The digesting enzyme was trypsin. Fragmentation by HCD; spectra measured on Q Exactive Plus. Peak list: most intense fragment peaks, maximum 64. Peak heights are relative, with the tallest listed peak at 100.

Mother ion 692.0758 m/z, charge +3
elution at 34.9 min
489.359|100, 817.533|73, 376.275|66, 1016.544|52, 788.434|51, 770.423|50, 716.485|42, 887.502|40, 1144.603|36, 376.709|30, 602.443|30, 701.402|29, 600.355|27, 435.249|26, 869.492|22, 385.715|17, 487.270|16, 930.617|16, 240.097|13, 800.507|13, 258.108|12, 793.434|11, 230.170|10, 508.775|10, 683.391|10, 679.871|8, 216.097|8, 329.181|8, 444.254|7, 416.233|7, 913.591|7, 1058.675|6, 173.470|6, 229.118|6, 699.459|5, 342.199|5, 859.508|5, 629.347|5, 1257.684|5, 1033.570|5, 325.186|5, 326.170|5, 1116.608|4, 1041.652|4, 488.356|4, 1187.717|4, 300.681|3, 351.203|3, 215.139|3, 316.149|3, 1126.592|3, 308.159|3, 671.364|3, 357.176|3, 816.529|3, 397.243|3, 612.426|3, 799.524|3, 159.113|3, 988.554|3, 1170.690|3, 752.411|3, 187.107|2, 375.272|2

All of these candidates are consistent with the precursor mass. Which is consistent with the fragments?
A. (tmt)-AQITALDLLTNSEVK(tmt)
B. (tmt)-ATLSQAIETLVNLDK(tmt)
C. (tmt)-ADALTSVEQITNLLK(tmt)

Candidate C, (tmt)-ADALTSVEQITNLLK(tmt). The b and y ion matches total 2 for A, 2 for B and 17 for C.

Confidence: secure, 99%
Marked peaks: 376.28: y1, 489.36: y2, 602.44: y3, 716.49: y4, 817.53: y5, 930.62: y6, 1058.68: y7, 1187.72: y8, 416.23: b2, 487.27: b3, 600.36: b4, 701.40: b5, 788.43: b6, 887.50: b7, 1016.54: b8, 1144.60: b9, 1257.68: b10, 699.46: y4-NH3, 799.52: y5-H2O, 800.51: y5-NH3, 913.59: y6-NH3, 1041.65: y7-NH3, 1170.69: y8-NH3, 683.39: b5-H2O, 770.42: b6-H2O, 869.49: b7-H2O, 1126.59: b9-H2O, 859.51: a7, 988.55: a8, 1116.61: a9, 159.11: int(SV-CO), 187.11: int(SV), 215.14: int(LT), 216.10: int(TN), 229.12: int(VE), 240.10: int(EQ-H2O), 258.11: int(EQ), 316.15: int(SVE), 329.18: int(ITN), 357.18: int(VEQ), 230.17: whole tag